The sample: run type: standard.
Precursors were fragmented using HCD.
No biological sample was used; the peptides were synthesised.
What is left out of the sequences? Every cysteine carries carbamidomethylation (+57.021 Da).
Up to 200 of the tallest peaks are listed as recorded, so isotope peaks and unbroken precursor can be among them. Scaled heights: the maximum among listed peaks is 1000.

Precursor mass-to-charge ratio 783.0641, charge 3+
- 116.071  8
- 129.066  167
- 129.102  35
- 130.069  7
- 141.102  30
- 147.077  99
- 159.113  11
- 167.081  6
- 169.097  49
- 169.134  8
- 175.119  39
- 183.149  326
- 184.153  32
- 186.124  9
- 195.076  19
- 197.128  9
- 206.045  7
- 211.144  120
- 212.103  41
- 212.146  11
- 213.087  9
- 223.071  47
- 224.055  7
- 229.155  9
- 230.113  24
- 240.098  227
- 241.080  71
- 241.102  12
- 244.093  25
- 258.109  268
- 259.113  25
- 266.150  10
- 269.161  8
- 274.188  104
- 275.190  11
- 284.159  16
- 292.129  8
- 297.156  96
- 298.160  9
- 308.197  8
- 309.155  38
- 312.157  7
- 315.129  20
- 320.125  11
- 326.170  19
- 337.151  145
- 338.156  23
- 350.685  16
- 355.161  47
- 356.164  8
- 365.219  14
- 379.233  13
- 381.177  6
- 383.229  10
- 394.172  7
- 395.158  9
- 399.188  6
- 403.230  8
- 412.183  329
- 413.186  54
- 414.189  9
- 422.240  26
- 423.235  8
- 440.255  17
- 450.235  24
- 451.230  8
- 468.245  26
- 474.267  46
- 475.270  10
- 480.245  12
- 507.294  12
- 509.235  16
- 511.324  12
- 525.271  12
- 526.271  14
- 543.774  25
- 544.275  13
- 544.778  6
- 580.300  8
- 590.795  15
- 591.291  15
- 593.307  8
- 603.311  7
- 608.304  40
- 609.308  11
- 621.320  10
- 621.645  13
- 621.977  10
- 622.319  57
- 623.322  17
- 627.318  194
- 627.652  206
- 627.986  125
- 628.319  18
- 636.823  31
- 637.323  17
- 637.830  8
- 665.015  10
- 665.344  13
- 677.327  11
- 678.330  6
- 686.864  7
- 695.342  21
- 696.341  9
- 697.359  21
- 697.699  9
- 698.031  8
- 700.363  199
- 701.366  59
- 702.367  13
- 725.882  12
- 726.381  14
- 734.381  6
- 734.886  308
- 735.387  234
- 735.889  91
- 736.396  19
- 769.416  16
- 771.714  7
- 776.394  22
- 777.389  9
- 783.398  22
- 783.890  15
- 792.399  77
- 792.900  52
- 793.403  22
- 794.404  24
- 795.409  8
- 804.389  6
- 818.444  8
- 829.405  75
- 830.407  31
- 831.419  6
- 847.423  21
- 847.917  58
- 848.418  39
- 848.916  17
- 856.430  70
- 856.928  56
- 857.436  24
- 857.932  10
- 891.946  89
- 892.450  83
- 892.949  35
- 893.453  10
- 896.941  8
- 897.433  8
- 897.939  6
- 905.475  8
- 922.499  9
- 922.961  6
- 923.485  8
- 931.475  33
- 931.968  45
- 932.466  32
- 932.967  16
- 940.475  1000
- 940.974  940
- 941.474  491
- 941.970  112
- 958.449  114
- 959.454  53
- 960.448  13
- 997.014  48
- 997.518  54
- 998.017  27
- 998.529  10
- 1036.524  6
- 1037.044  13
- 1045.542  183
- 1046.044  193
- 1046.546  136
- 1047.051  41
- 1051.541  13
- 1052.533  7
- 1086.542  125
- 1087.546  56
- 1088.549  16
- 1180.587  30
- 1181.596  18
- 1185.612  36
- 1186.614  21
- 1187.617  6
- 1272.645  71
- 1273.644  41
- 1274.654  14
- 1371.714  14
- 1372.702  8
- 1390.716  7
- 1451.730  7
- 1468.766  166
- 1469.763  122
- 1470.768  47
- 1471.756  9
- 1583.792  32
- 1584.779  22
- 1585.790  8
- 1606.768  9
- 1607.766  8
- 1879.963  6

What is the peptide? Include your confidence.
  EQPLPAQDPVSVKEEPEAEVR (0.99)

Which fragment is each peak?
175.119 y1 +R, 274.188 y2 +V, 403.230 y3 +E, 474.267 y4 +A, 603.311 y5 +E, 700.363 y6 +P, 350.685 y6++, 829.405 y7 +E, 958.449 y8 +E, 1086.542 y9 +K, 543.774 y9++, 1185.612 y10 +V, 593.307 y10++, 1272.645 y11 +S, 636.823 y11++, 1371.714 y12 +V, 1468.766 y13 +P, 734.886 y13++, 1583.792 y14 +D, 792.399 y14++, 856.430 y15++ +Q, 891.946 y16++ +A, 940.475 y17++ +P, 997.014 y18++ +L, 665.015 y18+++, 1045.542 y19++ +P, 697.359 y19+++, 258.109 b2 +EQ, 355.161 b3 +P, 468.245 b4 +L, 1451.730 y13-NH3, 725.882 y13-H2O++, 847.423 y15-H2O++, 847.917 y15-NH3++, 931.475 y17-H2O++, 931.968 y17-NH3++, 240.098 b2-H2O, 241.080 b2-NH3, 337.151 b3-H2O, 450.235 b4-H2O, 686.864 b13-NH3++, 230.113 a2, 141.102 internal PA-CO, 169.097 internal PA, 169.134 internal PV-CO, 183.149 internal PL-CO, 197.128 internal PV, 211.144 internal PL, 213.087 internal DP, 244.093 internal QD, 266.150 internal PVS-H2O, 284.159 internal PVS, 297.156 internal PAQ, 308.197 internal PLP, 312.157 internal DPV, 315.129 internal AQD, 379.233 internal PLPA, 383.229 internal PVSV, 399.188 internal DPVS, 412.183 internal PAQD, 507.294 internal PLPAQ, 509.235 internal PAQDP, 511.324 internal PVSVK, 608.304 internal PAQDPV, 622.319 internal PLPAQD, 184.153 internal PL-CO M+1, 212.146 internal PL M+1, 241.102 b2-H2O M+1, 259.113 b2 M+1, 275.190 y2 M+1, 298.160 internal PAQ M+1, 338.156 b3-H2O M+1, 356.164 b3 M+1, 413.186 internal PAQD M+1, 414.189 internal PAQD M+2, 475.270 y4 M+1, 544.275 y9++ M+1, 544.778 y9++ M+2, 609.308 internal PAQDPV M+1, 623.322 internal PLPAQD M+1, 637.323 y11++ M+1, 637.830 y11++ M+2, 665.344 y18+++ M+1, 697.699 y19+++ M+1, 698.031 y19+++ M+2, 701.366 y6 M+1, 702.367 y6 M+2, 726.381 y13-H2O++ M+1, 735.387 y13++ M+1, 735.889 y13++ M+2, 736.396 y13++ M+3, 792.900 y14++ M+1, 793.403 y14++ M+2, 830.407 y7 M+1, 848.418 y15-NH3++ M+1, 848.916 y15-NH3++ M+2, 856.928 y15++ M+1, 857.436 y15++ M+2, 857.932 y15++ M+3, 892.450 y16++ M+1, 892.949 y16++ M+2, 893.453 y16++ M+3, 932.466 y17-NH3++ M+1, 932.967 y17-NH3++ M+2, 940.974 y17++ M+1, 941.474 y17++ M+2, 941.970 y17++ M+3, 959.454 y8 M+1, 997.518 y18++ M+1, 998.017 y18++ M+2, 1046.044 y19++ M+1, 1046.546 y19++ M+2, 1047.051 y19++ M+3, 1087.546 y9 M+1, 1088.549 y9 M+2, 1186.614 y10 M+1, 1187.617 y10 M+2, 1273.644 y11 M+1, 1274.654 y11 M+2, 1469.763 y13 M+1, 1470.768 y13 M+2